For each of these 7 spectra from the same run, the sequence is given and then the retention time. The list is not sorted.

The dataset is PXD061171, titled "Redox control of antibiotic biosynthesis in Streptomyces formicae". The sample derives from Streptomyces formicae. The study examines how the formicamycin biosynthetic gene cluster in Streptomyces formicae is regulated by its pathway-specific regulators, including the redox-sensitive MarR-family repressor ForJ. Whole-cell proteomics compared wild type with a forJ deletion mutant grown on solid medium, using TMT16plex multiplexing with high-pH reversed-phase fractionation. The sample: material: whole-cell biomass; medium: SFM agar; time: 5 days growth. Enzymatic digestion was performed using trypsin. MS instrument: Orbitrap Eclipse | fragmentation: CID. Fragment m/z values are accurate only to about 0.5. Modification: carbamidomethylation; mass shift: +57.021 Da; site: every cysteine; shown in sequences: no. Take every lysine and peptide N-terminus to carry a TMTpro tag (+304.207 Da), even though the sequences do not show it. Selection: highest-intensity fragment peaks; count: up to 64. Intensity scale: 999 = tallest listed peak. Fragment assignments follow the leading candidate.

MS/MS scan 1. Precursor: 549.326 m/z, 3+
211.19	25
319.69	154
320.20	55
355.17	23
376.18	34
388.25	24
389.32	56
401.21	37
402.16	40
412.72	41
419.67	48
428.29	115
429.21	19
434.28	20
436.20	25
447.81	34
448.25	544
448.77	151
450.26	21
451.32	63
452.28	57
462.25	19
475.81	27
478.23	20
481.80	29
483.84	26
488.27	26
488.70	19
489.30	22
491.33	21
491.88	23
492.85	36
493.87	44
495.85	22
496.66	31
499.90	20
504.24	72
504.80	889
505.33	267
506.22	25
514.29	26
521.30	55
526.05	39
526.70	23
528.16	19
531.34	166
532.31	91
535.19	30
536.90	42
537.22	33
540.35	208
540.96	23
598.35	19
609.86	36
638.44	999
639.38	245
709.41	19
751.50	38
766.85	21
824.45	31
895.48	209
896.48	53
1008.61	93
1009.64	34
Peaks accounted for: 638.44 (y6 or b3) | 504.80 (y10^2 or b7^2) | 448.25 (b6^2) | 895.48 (b6) | 319.69 (y6^2) | 428.29 (y4) | 1008.61 (y10 or b7) | 896.48 (b6+i) | 751.50 (y7) | 609.86 (b9^2) | 824.45 (b5) | 709.41 (b4) | 429.21 (y4+i)
Peptide call: VAYADALPLPGVR (very high, 99%)
Retention time: 84.4 min

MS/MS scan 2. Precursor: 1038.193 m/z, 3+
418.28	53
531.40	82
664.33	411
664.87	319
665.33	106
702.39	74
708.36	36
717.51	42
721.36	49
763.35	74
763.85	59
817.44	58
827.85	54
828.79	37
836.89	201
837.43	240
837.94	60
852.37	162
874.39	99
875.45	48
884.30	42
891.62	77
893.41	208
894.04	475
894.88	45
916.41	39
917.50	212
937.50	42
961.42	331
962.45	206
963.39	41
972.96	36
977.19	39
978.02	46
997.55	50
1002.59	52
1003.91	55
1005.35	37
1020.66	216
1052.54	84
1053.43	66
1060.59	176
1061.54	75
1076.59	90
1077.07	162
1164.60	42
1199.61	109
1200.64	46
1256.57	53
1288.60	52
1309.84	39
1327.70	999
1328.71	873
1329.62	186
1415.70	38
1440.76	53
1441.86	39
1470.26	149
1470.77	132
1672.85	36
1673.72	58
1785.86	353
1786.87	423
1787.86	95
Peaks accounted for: 1327.70 (y13 or b10) | 664.33 (y13^2) | 1785.86 (y17 or b14) | 961.42 (y9) | 893.41 (y17^2 or b14^2) | 962.45 (y9+i) | 836.89 (b13^2) | 1060.59 (y10) | 1199.61 (b8) | 874.39 (y8) | 1076.59 (b18^2) | 1052.54 (b7) | 531.40 (b2) | 1061.54 (y10+i) | 702.39 (y6) | 1053.43 (b7+i) | 817.44 (y7) | 827.85 (b13-H2O^2) | 1256.57 (b9) | 1440.76 (y14) | 418.28 (b1) | 721.36 (y14^2) | 875.45 (y8+i) | 1200.64 (b8+i) | 937.50 (b6) | 717.51 (b4) | 1441.86 (y14+i) | 1672.85 (b13)
Peptide call: LIGEGYDFGASEEIPGLVSGDGDELIR (very high, 99%)
Retention time: 98.2 min

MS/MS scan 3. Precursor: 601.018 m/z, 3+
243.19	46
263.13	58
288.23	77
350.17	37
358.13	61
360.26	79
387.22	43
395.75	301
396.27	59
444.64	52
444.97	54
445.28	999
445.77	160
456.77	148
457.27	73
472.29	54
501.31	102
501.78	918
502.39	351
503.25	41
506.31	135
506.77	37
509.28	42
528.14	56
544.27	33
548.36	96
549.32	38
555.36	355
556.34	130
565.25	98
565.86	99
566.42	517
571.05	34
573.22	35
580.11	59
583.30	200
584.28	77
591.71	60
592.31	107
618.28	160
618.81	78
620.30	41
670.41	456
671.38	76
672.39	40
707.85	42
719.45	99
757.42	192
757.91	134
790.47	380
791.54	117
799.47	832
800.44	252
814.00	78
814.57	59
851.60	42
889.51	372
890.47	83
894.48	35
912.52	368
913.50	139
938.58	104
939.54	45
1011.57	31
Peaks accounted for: 445.28 (b6^2) | 501.78 (b7^2) | 799.47 (y7) | 566.42 (b8^2) | 670.41 (y6) | 790.47 (b5) | 889.51 (b6) | 912.52 (y8) | 555.36 (y5) | 395.75 (b5^2) | 800.44 (y7+i) | 757.42 (b12^2) | 456.77 (y8^2) | 913.50 (y8+i) | 506.31 (y9^2) | 556.34 (y5+i) | 791.54 (b5+i) | 592.31 (a3) | 719.45 (b4) | 890.47 (b6+i) | 814.00 (b13^2) | 288.23 (y2) | 671.38 (y6+i) | 387.22 (y3) | 707.85 (b11^2) | 620.30 (b3) | 894.48 (y8-H2O) | 1011.57 (y9)
Peptide call: SLDVAVLEDPAVLR (very high, 99%)
Retention time: 90.0 min

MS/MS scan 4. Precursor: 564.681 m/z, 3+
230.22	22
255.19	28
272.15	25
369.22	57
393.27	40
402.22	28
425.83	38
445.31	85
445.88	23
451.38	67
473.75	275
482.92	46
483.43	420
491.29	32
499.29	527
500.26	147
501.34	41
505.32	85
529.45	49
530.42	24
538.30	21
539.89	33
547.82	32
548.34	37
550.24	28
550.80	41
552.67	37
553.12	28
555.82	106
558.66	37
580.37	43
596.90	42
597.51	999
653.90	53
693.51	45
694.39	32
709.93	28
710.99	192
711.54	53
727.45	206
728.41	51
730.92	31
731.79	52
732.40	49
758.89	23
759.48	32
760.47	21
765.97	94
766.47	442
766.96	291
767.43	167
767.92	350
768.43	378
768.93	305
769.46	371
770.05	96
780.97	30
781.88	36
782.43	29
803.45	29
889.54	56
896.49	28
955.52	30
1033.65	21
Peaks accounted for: 597.51 (b5^2) | 499.29 (y4) | 483.43 (b3^2) | 727.45 (y6) | 710.99 (b7^2) | 500.26 (y4+i) | 653.90 (b6^2) | 728.41 (y6+i) | 539.89 (b4^2) | 759.48 (b8^2) | 955.52 (y8) | 255.19 (y2-NH3) | 272.15 (y2)
Peptide call: KLDIDLNPR (very high, 99%)
Retention time: 68.6 min

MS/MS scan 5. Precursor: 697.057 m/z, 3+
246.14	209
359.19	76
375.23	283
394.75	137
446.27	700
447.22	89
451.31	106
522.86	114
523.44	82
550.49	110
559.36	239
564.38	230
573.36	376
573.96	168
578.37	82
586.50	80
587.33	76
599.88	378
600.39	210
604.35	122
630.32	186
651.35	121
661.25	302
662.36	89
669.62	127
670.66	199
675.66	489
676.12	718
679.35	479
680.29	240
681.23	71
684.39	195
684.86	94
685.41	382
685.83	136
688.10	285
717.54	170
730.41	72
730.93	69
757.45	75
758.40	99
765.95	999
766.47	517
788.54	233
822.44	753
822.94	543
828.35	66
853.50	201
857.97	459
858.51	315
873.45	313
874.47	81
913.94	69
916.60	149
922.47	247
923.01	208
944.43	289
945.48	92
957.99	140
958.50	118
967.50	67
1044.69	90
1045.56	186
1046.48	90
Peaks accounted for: 765.95 (b12^2) | 822.44 (b13^2) | 446.27 (y4) | 857.97 (b14^2) | 599.88 (b9-H2O^2) | 573.36 (b8^2) | 873.45 (y8) | 944.43 (y9) | 375.23 (y3) | 922.47 (b15^2) | 559.36 (y5) | 788.54 (b5) | 564.38 (b8-H2O^2) | 246.14 (y2) | 1045.56 (y10) | 630.32 (y6) | 717.54 (b4) | 916.60 (b6) | 957.99 (b16^2) | 604.35 (b3) | 651.35 (y12^2) | 758.40 (y7) | 945.48 (y9+i) | 1046.48 (y10+i) | 1044.69 (b7) | 447.22 (y4+i) | 523.44 (y10^2) | 874.47 (y8+i) | 586.50 (b3-H2O) | 359.19 (b4^2) | 730.41 (b11^2)
Peptide call: VLSLAQQTADQAIAEAR (very high, 99%)
Retention time: 93.9 min

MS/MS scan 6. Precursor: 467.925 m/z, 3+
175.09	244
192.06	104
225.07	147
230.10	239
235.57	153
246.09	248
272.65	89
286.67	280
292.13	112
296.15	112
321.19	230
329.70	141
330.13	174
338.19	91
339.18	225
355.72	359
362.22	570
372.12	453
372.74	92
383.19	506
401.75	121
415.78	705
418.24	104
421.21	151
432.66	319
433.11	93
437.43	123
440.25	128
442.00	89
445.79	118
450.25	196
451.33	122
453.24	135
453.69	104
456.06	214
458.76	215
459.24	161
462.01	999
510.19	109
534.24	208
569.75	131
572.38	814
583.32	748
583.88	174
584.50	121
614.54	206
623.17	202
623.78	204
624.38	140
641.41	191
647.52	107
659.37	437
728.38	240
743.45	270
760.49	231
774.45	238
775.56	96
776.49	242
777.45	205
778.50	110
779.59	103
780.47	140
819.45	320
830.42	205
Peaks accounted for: 462.01 (parent-H2O^3) | 572.38 (b3) | 583.32 (y5) | 415.78 (y7^2) | 362.22 (b1) | 383.19 (y3) | 372.12 (y6^2) | 659.37 (b4) | 819.45 (b5) | 743.45 (y6) | 246.09 (y2) | 175.09 (y1) | 614.54 (b9^2) | 830.42 (y7) | 641.41 (b4-H2O) | 459.24 (b2) | 453.24 (y4-NH3) | 292.13 (y5^2) | 510.19 (b7^2)
Peptide call: GPLSCLSHAR (very high, 99%)
Retention time: 56.9 min

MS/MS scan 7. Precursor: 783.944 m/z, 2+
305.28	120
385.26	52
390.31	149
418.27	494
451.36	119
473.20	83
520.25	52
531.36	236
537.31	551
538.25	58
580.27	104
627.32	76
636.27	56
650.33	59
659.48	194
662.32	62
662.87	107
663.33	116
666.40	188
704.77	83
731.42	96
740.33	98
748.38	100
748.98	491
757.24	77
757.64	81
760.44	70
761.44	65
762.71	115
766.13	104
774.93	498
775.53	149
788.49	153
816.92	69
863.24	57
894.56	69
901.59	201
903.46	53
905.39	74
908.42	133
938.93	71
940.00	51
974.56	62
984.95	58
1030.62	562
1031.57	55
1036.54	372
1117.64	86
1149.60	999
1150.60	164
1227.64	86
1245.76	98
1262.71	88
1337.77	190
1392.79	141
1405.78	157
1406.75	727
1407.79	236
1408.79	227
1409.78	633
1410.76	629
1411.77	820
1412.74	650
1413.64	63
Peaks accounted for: 1149.60 (y9) | 1030.62 (b6) | 537.31 (y4) | 774.93 (parent-H2O^2) | 418.27 (b1) | 1036.54 (y8) | 531.36 (b2) | 901.59 (b5) | 659.48 (b3) | 666.40 (y5) | 1150.60 (y9+i) | 788.49 (b4) | 390.31 (a1) | 1392.79 (b9) | 908.42 (y7) | 1245.76 (b8) | 1117.64 (b7) | 1227.64 (b8-H2O) | 760.44 (a4) | 538.25 (y4+i) | 1031.57 (b6+i) | 520.25 (y4-NH3)
Peptide call: IIQELESQFR (very high, 99%)
Retention time: 98.0 min